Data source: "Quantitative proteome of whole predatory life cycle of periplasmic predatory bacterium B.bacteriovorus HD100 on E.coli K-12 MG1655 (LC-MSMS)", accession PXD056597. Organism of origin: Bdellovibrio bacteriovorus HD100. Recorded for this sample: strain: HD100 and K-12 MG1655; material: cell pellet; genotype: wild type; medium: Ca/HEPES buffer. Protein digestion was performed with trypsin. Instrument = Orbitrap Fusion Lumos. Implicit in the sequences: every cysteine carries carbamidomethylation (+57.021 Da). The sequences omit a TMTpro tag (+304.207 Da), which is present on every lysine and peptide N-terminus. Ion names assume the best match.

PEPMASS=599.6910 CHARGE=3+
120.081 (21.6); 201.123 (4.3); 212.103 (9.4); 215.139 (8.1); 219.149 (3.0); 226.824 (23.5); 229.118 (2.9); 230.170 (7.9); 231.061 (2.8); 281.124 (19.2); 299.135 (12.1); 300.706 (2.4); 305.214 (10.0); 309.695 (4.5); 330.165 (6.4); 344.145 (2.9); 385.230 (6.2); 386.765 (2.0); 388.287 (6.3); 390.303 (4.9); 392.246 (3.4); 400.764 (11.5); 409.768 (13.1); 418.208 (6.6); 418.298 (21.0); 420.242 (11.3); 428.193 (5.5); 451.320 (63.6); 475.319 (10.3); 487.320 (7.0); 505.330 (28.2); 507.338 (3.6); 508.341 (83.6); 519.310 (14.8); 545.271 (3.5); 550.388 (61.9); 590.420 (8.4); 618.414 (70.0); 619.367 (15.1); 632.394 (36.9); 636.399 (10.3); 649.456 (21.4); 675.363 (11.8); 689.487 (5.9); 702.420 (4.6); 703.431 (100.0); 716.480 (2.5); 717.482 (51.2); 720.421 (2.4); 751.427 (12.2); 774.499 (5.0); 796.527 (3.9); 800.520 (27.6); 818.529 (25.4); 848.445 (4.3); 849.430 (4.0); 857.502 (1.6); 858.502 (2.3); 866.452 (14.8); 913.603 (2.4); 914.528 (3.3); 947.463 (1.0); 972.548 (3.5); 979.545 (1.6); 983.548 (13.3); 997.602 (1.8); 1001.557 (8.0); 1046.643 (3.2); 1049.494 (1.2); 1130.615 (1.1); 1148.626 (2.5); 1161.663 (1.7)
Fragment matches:
451.320: y1 +K
508.341: y2 +G
636.399: y3 +Q
751.427: y4 +D
866.452: y5 +D
979.545: y6 +L
418.298: b1 +I
505.330: b2 +S
618.414: b3 +L
717.482: b4 +V
818.529: b5 +T
1046.643: b7 +LD
1161.663: b8 +D
619.367: y3-NH3
848.445: y5-H2O
849.430: y5-NH3
487.320: b2-H2O
800.520: b5-H2O
913.603: b6-H2O
390.303: a1
590.420: a3
689.487: a4
201.123: SL internal
215.139: TL internal
229.118: LD internal
231.061: DD internal
330.165: TLD internal
344.145: LDD internal
305.214: whole tag
Matches:
1. ISLVTLDDQGK: 0.99
Chemical formula: C67[13C]14H139N15[15N]4O25
Organism: Bdellovibrio bacteriovorus
Measured neutral mass: 1796.051 Da
Residues the ladder does not order: none